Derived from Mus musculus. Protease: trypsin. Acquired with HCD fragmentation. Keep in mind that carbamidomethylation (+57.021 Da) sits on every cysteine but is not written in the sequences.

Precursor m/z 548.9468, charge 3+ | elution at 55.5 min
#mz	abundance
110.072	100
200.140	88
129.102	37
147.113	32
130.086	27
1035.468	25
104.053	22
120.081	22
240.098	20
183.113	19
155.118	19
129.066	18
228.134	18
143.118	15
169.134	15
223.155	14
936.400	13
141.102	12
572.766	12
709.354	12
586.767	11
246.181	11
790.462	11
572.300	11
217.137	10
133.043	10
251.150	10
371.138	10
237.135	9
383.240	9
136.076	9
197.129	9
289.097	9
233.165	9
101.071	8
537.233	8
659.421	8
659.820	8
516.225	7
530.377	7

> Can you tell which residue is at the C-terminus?
Lysine, i.e. K.

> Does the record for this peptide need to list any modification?
Yes. Mods: cyclisation to pyroglutamate on the N-terminus.

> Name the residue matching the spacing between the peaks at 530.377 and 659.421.
The distance between the peaks is 129.044, which fits the residue mass of glutamate (E), 129.043.

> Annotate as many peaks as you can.
147.113,y1
530.377,y4
659.421,y5
790.462,y6
240.098,b2
371.138,b3
129.102,y1-18
130.086,y1-17
572.300,y9-18^2
101.071,imm. Q
104.053,imm. M

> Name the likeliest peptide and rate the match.
- [Gln->pyro-Glu]-QQMLENQMEVRKK 0.95

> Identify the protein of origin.
Spectrin beta chain, non-erythrocytic 1 (Sptbn1, Q62261), residues 1422 to 1434.